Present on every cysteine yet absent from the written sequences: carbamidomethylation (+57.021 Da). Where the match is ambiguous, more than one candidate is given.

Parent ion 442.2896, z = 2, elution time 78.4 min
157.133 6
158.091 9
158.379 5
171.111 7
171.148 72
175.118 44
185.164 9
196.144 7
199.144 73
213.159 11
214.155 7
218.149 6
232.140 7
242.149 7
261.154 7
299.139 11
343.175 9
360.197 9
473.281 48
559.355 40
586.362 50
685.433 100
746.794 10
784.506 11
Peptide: no peptide assigned
Observed mass: 882.565 Da

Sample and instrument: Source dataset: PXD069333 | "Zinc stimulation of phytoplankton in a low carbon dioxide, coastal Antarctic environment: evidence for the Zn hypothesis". Peptides were generated by digestion with trypsin. Analysis was carried out on Orbitrap Fusion.